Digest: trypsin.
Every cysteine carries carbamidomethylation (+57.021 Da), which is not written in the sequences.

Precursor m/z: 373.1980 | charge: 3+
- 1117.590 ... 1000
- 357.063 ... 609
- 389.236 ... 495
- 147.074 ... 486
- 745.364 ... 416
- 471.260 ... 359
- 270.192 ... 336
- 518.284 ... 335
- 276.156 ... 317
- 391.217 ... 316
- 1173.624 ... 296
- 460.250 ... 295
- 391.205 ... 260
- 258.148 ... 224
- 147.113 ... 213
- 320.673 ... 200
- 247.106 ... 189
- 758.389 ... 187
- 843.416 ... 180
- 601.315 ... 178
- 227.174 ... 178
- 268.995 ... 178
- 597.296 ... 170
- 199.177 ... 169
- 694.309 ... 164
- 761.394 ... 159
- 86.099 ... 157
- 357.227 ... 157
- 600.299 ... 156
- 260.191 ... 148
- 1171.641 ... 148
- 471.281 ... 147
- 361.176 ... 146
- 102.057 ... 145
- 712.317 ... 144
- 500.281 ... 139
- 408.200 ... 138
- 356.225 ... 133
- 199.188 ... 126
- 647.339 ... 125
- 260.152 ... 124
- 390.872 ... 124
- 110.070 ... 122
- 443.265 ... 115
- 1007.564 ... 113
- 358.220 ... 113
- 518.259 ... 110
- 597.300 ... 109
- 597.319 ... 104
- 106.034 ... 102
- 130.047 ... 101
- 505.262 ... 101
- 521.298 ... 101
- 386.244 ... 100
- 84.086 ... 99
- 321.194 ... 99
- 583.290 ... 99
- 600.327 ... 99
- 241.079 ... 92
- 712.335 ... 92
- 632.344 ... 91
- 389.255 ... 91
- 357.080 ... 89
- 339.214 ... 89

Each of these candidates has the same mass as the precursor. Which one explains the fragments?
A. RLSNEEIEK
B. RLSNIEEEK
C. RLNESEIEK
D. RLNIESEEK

Which one? A, RLSNEEIEK.

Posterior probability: 0.99
Annotated peaks: 1117.590 parent, 389.236 y3, 471.260 b4, 270.192 b2, 518.284 y4, 276.156 y2, 258.148 y2-H2O, 147.113 y1, 86.099 immonium L/I, 357.227 b3, 600.299 b5, 500.281 y4-H2O, 583.290 b5-NH3, 712.335 b6-NH3, 339.214 b3-H2O